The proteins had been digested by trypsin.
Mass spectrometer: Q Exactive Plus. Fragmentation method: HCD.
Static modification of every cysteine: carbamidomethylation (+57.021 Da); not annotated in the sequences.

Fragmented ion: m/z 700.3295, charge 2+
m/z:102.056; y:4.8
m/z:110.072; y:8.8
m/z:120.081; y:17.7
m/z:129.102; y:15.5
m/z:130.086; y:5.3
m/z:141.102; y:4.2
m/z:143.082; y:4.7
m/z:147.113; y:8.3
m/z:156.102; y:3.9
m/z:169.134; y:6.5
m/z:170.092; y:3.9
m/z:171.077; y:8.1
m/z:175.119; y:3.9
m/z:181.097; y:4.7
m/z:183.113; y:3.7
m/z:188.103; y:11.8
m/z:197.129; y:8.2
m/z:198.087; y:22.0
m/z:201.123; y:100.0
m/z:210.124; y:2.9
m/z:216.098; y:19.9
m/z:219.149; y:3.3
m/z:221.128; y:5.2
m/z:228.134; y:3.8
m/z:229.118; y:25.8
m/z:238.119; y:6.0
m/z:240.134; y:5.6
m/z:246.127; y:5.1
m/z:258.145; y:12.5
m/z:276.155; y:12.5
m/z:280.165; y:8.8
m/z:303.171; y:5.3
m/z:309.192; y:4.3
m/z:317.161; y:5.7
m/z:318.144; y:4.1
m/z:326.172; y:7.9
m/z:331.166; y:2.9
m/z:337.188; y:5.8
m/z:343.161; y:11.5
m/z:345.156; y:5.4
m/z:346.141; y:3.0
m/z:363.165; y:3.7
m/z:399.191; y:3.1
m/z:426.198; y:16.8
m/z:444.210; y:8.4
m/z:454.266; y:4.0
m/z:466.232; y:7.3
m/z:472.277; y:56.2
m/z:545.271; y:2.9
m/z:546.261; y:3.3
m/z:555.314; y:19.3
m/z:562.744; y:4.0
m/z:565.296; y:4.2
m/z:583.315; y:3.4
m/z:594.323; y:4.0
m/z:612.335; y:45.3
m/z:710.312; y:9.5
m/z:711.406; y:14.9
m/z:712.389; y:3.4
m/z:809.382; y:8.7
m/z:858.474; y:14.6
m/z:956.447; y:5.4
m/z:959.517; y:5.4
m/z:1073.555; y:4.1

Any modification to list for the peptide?
Yes, phosphorylation on T8.

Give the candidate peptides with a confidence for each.
DINTFVGT[Phospho]PVEK
P(correct): 0.99

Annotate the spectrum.
147.11: y1; 276.16: y2; 472.28: y4; 710.31: y6; 809.38: y7; 956.45: y8; 229.12: b2; 343.16: b3; 444.21: b4; 129.10: y1-H2O; 130.09: y1-NH3; 258.15: y2-H2O; 454.27: y4-H2O; 555.31: y5-H3PO4; 612.34: y6-H3PO4; 711.41: y7-H3PO4; 858.47: y8-H3PO4; 959.52: y9-H3PO4; 1073.56: y10-H3PO4; 426.20: b4-H2O; 201.12: a2; 169.13: internal-PV-CO; 188.10: internal-NT-CO; 197.13: internal-PV; 198.09: internal-NT-H2O; 216.10: internal-NT; 228.13: internal-IN; 326.17: internal-PVE; 345.16: internal-NTF-H2O; 363.17: internal-NTF; 102.06: imm. E; 120.08: imm. F

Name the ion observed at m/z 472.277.
m/z 472.277 is y4: the last 4 residues (PVEK), charge 1+.

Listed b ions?
b2, b3 and b4.

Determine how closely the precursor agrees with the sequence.
By calculation the m/z is 700.3289, which means an error of +0.9 ppm.